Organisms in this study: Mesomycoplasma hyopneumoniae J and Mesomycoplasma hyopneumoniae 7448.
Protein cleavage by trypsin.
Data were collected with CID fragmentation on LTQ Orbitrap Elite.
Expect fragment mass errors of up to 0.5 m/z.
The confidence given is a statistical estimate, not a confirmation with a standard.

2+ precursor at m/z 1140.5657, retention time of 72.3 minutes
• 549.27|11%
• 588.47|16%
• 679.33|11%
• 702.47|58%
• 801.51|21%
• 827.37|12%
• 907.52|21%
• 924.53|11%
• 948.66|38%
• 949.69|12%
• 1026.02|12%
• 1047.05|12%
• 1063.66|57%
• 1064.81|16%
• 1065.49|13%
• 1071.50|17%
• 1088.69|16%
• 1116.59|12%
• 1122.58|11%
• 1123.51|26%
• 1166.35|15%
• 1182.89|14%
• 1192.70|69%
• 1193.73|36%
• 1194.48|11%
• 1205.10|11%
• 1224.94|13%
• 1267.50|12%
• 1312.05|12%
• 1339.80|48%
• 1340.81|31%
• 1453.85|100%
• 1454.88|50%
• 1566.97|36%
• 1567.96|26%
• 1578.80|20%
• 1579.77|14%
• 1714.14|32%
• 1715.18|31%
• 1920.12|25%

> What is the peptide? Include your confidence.
DNSSYFLNFEDFVNNLTLK (confidence 0.90)

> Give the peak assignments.
y12 at 1453.85 | y10 at 1192.70 | y6 at 702.47 | y9 at 1063.66 | y12 M+1 at 1454.88 | y11 at 1339.80 | y8 at 948.66 | y13 at 1566.97 | y10 M+1 at 1193.73 | y14 at 1714.14 | y11 M+1 at 1340.81 | y14 M+1 at 1715.18 | y13 M+1 at 1567.96 | y7 at 801.51 | b13 at 1578.80 | b9-NH3 at 1071.50 | y5 at 588.47 | b9 at 1088.69 | y9 M+1 at 1064.81 | b13 M+1 at 1579.77 | y8 M+1 at 949.69 | y17 2+ at 1026.02 | b7 at 827.37 | b8-NH3 at 924.53 | b5-H2O at 549.27

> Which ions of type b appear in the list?
b7, b9 and b13.

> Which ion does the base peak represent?
The peak at m/z 1453.85 comes from y12, that is, the last 12 residues (NFEDFVNNLTLK), charge 1+.